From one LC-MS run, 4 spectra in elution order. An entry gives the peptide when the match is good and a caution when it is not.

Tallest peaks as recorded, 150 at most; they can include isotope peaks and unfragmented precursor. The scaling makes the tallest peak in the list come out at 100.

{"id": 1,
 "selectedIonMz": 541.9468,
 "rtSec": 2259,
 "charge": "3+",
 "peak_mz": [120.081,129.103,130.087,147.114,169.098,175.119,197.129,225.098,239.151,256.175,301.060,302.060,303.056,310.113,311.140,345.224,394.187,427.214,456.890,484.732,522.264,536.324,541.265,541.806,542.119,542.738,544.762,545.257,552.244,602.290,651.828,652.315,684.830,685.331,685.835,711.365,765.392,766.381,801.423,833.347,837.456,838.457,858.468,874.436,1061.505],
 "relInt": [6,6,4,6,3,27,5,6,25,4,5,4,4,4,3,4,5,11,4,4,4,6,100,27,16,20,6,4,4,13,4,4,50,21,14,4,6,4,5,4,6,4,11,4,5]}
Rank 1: VRPAVAQDGGDITFR plus a sodium ion in place of a proton (+21.982 Da), site not determined [tentative, 40%]; something unlisted [tentative, 60%]
Precursor neutral mass: 1622.819 Da
Peak identities: 120.081: immonium F, 169.098: internal PA, 175.119: y1, 239.151: b2-17, 256.175: b2, 394.187: y7(2+), 456.890: y13(3+), 536.324: y4, 544.762: b11(2+), 651.828: b13(2+), 684.830: y13(2+), 685.331: y13(2+)+i, 685.835: y13(2+)+2i, 837.456: b8, 838.457: b8+i

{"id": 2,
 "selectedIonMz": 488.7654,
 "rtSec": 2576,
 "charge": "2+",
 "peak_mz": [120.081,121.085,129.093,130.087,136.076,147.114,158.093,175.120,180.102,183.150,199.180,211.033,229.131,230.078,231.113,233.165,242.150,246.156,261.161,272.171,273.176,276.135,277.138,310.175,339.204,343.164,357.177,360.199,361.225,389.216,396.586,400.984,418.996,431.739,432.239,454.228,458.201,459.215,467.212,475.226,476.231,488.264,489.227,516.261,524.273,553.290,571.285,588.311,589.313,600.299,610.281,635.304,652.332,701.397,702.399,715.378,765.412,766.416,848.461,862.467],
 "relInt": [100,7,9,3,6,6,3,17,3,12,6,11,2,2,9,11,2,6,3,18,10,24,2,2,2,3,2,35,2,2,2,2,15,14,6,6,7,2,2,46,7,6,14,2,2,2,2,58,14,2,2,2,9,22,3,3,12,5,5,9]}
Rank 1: GAFLIN(+0.98)NAR [fairly confident, 95%]
Formula: C43H69N13O13
Share of listed intensity explained: 64%
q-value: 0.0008
Protein: D-3-phosphoglycerate dehydrogenase (serA-2, Q577L4)
Precursor neutral mass: 975.516 Da
Peak identities: 120.081: immonium F, 121.085: immonium F+i, 158.093: y1-17, 175.120: y1, 229.131: y2-17, 230.078: internal N(+0.98)N, 233.165: internal FL-28, 246.156: y2, 261.161: internal FL, 276.135: b3, 277.138: b3+i, 343.164: internal IN(+0.98)N, 360.199: y3, 361.225: a4, 389.216: b4, 458.201: y4-17, 475.226: y4, 476.231: y4+i, 571.285: y5-17, 588.311: y5, 589.313: y5+i, 600.299: b6-17, 701.397: y6, 702.399: y6+i, 848.461: y7

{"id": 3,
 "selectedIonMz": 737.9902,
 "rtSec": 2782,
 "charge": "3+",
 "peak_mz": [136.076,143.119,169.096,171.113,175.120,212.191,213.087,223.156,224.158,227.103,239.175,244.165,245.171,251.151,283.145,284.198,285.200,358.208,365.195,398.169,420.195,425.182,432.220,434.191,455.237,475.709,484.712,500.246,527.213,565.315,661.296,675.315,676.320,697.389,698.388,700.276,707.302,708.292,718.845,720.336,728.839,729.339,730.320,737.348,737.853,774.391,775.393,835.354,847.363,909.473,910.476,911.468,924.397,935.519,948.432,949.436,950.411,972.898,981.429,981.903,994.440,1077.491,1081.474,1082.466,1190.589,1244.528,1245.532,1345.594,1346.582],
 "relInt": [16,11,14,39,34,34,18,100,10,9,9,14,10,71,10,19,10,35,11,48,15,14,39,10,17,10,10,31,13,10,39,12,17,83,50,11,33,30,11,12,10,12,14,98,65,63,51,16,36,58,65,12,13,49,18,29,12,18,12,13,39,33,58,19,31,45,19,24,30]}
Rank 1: HIN(+0.98)GYGSHTYSFWNDAGER [tentative, 50%]; something unlisted [tentative, 50%]
Precursor neutral mass: 2210.949 Da
Peak identities: 136.076: immonium Y, 175.120: y1, 223.156: a2, 224.158: a2+i, 251.151: b2, 398.169: internal YSF, 425.182: b8-18(2+), 432.220: y4, 434.191: b8(2+), 475.709: b9-18(2+), 484.712: b9(2+), 661.296: y6, 730.320: b7, 847.363: y7, 950.411: b9-18, 972.898: y17-17(2+), 994.440: y8, 1081.474: y9, 1244.528: y10, 1245.532: y10+i, 1345.594: y11

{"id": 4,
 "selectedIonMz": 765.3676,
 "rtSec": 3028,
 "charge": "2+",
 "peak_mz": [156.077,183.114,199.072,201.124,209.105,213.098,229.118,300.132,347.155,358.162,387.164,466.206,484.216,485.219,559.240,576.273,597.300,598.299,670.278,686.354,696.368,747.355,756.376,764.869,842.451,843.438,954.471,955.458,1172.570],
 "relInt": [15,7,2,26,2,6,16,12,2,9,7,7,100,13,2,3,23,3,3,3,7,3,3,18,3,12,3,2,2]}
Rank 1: DLESNQFVIPSSGH [confident, 99%]
Formula: C66H100N18O24
Share of listed intensity explained: 84%
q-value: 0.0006
Protein: Acetyl-coenzyme A carboxylase carboxyl transferase subunit beta (accD, Q57AF3)
Precursor neutral mass: 1528.721 Da
Peak identities: 156.077: y1, 201.124: a2, 213.098: y2, 229.118: b2, 300.132: y3, 358.162: b3, 387.164: y4, 466.206: y5-18, 484.216: y5, 485.219: y5+i, 559.240: b5, 597.300: y6, 598.299: y6+i, 696.368: y7, 843.438: y8, 954.471: y9-17, 1172.570: y11

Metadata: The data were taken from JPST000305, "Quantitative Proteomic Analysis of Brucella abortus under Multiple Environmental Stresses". The sample was prepared from Brucella abortus. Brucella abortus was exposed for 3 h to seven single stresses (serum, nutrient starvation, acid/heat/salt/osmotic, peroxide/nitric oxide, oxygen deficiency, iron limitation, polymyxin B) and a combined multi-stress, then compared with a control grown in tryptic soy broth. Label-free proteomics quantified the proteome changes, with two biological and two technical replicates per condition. Experimental condition: strain: 104-M; material: cells. The proteins had been digested by trypsin. Instrument = Q Exactive.